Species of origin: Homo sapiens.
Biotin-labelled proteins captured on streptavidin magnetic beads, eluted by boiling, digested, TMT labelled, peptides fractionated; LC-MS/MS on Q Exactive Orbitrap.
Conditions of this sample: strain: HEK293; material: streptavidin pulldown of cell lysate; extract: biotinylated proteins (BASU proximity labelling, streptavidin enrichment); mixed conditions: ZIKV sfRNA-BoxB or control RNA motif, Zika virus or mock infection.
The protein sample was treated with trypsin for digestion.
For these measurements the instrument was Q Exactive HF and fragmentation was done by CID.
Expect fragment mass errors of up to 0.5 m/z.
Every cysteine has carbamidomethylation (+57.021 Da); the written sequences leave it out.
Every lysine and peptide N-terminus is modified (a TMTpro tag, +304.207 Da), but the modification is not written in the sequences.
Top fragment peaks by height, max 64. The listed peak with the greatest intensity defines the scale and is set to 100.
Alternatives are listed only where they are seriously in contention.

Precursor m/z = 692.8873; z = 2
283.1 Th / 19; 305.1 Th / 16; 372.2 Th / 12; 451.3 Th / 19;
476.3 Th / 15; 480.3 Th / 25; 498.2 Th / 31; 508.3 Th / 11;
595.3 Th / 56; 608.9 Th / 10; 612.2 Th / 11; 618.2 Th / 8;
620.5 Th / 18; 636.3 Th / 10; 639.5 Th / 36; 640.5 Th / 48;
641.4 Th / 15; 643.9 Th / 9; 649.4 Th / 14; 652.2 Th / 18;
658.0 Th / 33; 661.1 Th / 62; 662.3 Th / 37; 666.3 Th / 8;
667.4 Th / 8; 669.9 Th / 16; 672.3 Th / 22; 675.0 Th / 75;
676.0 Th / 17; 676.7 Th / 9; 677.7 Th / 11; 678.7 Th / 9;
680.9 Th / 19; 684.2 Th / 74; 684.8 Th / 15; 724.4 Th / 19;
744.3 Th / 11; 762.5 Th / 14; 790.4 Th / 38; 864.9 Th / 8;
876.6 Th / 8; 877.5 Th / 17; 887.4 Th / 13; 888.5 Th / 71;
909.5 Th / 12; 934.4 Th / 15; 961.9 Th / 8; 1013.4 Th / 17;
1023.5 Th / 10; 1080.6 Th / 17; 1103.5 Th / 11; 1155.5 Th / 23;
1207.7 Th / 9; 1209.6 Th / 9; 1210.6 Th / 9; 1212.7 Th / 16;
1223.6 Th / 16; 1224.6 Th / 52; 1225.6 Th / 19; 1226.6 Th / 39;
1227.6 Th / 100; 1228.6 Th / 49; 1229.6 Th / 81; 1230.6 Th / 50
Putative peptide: GNGQESGK (confident, 99%)
Modified residues: only the fixed ones | Precursor mass error: -0.2 ppm | Organism: Homo sapiens | Measured neutral mass: 1383.760 Da
Labelled peaks: precursor-H2O^2 = 684.2; y3 = 595.3; b5 = 790.4; y4 = 724.4; y1 = 451.3; b6 = 877.5; b2 = 476.3; b7 = 934.4; y6 = 909.5; y2 = 508.3; y7 = 1023.5